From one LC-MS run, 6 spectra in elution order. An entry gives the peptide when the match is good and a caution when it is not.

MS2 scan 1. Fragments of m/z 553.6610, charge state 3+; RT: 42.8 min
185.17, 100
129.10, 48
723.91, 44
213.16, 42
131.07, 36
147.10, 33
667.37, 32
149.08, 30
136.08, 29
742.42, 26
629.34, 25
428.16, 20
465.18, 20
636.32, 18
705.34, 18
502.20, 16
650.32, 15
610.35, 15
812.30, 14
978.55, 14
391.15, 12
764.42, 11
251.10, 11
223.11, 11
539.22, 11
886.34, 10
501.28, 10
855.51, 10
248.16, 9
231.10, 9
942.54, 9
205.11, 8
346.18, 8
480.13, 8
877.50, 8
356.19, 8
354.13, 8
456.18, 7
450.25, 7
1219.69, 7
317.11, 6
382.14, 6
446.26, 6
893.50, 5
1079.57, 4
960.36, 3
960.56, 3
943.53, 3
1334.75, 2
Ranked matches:
1. LVINGK[+56.0262]TLKGETTTK, 90%
Fragment assignments:
  185.17 a2
  129.10 y1-H2O
  723.91 y13++
  213.16 b2
  667.37 y12++
  636.32 y6
  610.35 y11++
  978.55 y9
  764.42 y7
  248.16 y2
  877.50 y8
  356.19 int NGK[+56.0262]
  450.25 y4
  1219.69 y11

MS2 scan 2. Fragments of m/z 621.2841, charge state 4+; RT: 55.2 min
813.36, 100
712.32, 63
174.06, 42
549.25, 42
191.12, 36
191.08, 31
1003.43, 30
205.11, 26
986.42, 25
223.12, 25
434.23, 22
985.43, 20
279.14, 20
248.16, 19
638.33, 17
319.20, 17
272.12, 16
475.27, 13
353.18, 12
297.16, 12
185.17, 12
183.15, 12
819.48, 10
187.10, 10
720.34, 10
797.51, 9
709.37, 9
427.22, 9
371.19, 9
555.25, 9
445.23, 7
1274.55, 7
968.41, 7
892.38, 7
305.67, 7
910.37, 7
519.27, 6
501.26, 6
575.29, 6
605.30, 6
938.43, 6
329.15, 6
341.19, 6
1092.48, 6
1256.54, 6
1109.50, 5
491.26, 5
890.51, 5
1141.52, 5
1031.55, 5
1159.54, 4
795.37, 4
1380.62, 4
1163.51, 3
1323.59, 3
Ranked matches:
1. AFKQYANDNGVDGVW[+3.9949]TYDDATK, 90%
Fragment assignments:
  813.36 y7
  712.32 y6
  549.25 y5
  191.12 a2
  1003.43 y8
  986.42 y8-NH3
  434.23 y4
  985.43 y8-H2O
  248.16 y2
  638.33 b5
  319.20 y3
  272.12 int GVD
  475.27 b4
  709.37 b6
  371.19 int VDGV
  555.25 b10++
  1274.55 y11
  329.15 int GVDG
  1092.48 b10-NH3
  1256.54 y11-H2O
  1109.50 b10
  491.26 int KQYA
  1141.52 y10-H2O
  1159.54 y10
  1380.62 b13
  1323.59 b12

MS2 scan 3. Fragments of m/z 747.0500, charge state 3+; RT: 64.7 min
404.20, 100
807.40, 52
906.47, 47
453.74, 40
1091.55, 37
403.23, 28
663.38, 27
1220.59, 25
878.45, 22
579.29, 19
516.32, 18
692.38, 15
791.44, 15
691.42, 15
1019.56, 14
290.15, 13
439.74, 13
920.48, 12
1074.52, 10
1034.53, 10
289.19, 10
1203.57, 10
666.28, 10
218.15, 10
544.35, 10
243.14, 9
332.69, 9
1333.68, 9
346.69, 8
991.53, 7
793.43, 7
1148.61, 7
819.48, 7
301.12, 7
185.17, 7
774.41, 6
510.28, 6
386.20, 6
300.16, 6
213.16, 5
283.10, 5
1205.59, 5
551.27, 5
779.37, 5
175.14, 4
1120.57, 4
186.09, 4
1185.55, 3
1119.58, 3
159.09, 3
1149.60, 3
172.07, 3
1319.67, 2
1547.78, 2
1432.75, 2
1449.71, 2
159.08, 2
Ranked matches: none found

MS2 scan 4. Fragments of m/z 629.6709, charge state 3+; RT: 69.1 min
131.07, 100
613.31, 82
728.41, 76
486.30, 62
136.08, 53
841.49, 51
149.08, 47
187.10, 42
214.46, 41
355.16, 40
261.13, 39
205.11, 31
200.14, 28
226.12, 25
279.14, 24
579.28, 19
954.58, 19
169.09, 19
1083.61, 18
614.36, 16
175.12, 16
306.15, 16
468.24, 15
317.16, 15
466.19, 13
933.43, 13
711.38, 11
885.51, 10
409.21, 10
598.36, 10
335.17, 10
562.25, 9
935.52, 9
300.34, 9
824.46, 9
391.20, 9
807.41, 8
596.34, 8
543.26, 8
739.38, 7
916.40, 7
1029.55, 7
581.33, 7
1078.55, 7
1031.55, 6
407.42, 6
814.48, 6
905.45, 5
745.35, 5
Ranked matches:
1. STYNLPQEIINQPITR, 99%
Fragment assignments:
  728.41 y6
  486.30 y4
  136.08 imm Y
  841.49 y7
  355.16 int PQE
  579.28 b5
  954.58 y8
  1083.61 y9
  614.36 y5
  175.12 y1
  468.24 int LPQE
  466.19 b4
  933.43 b8
  711.38 y6-NH3
  562.25 b5-NH3
  391.20 int YNL
  916.40 b8-NH3
  581.33 int PQEII

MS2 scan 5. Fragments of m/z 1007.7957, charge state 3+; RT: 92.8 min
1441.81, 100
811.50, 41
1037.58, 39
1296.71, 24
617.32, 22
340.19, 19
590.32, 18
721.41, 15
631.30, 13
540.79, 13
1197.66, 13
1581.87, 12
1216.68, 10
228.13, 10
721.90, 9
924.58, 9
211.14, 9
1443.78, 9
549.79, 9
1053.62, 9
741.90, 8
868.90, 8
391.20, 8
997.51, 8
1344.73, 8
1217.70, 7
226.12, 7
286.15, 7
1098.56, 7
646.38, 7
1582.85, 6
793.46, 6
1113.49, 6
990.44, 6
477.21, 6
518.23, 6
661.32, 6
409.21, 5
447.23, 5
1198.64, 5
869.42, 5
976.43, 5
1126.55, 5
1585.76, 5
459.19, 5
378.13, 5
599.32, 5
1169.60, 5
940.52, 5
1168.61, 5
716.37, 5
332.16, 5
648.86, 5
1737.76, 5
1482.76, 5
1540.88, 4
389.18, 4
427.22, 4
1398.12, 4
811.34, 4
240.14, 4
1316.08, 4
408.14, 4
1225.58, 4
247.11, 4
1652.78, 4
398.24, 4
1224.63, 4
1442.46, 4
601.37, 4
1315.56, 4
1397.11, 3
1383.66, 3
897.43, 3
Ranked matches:
1. NLYEDVYSEEKGDM[+15.9949]YMPFFTVLGTR as its M+1 isotope, 85%
2. NLYEDVYSEEKGDMYM[+15.9949]PFFTVLGTR as its M+1 isotope, 5%
Too few site-determining ions to place the modification firmly.
Fragment assignments for the first candidate:
  1037.58 y9
  228.13 b2
  391.20 b3
  646.38 y6
  793.46 y7
  1113.49 b9
  940.52 y8
  1168.61 y10
  1397.11 y23++

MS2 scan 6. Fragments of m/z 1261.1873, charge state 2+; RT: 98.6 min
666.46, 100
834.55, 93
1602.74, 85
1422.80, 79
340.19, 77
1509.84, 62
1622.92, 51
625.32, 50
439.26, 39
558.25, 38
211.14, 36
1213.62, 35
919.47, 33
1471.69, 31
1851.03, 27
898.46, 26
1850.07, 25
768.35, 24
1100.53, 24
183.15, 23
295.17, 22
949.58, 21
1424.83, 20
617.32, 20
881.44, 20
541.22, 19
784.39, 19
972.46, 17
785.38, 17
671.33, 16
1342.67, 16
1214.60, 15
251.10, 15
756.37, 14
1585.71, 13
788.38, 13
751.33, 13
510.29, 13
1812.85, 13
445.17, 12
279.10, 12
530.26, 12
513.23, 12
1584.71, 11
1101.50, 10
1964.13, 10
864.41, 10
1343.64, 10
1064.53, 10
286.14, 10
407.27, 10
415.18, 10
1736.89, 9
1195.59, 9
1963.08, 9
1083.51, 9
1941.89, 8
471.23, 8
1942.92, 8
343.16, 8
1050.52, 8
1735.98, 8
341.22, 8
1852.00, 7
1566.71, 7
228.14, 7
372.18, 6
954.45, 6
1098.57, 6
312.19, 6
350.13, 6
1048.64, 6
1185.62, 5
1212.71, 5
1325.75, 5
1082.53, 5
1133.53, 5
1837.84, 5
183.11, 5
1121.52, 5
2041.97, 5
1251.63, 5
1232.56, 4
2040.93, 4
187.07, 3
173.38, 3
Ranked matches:
1. TNDNLINILSPNYVDPAPPIVLK as its M+1 isotope, 99%
Fragment assignments:
  666.46 y6
  834.55 y8
  1422.80 y13
  1509.84 y14
  1622.92 y15
  558.25 b5
  898.46 b8
  768.35 b7-NH3
  949.58 y9
  881.44 b8-NH3
  541.22 b5-NH3
  785.38 b7
  671.33 b6
  445.17 b4
  530.26 a5
  407.27 int PPIV
  343.16 int DNL
  1098.57 b10
  1048.64 y10
  1325.75 y12

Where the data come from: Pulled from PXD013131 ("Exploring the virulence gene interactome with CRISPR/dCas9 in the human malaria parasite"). The sample derives from Plasmodium falciparum 3D7. Recorded for this sample: strain: 3D7. Peptides were produced with trypsin as the protease. Tandem mass spectra were obtained on Q Exactive HF-X by means of HCD fragmentation.